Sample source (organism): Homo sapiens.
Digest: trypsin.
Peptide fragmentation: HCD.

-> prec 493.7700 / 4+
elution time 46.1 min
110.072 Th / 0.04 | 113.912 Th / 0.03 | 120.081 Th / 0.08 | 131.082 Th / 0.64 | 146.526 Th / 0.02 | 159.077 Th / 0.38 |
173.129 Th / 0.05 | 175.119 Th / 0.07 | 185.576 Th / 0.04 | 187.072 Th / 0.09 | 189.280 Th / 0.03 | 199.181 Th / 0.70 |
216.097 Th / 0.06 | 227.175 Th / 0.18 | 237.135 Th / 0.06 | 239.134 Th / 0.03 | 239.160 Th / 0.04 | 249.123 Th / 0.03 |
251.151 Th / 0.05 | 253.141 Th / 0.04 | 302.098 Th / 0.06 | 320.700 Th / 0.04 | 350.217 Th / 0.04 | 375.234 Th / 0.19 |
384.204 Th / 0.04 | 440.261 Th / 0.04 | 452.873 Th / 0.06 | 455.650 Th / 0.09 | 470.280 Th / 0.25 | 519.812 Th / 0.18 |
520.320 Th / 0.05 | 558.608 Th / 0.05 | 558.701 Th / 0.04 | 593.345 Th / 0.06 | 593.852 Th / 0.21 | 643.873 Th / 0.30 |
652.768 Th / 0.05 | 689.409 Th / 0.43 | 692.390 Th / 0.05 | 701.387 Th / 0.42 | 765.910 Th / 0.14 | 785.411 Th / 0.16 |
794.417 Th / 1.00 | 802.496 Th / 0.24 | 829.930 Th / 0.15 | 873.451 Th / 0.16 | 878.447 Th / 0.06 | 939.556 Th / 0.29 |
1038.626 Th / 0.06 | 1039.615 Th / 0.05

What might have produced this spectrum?
LLSAGEDTFVHIWKLSR, 99%

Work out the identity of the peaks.
y13^2 = 794.417, a2 = 199.181, internal-SA-CO = 131.082, y5 = 689.409, y11^2 = 701.387, internal-SA = 159.077, y10^2 = 643.873, y7 = 939.556, y7^2 = 470.280, y6 = 802.496, y3 = 375.234, y8^2 = 519.812, b2 = 227.175, y13-H2O^2 = 785.411, y15^2 = 873.451, y14^2 = 829.930, y12^2 = 765.910, internal-GE = 187.072, imm. F = 120.081, y1 = 175.119, y9^2 = 593.345, internal-GED = 302.098, internal-SAG = 216.097, internal-VH = 237.135, y8 = 1038.626, internal-HI = 251.151, internal-FVH = 384.204, internal-VHI = 350.217, imm. H = 110.072, internal-TF = 249.123

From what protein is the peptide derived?
WD repeat-containing protein 54 (WDR54, Q9H977), residues 267 to 283.

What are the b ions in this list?
b2.

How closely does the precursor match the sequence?
Expected m/z 493.7717; deviation -3.5 ppm.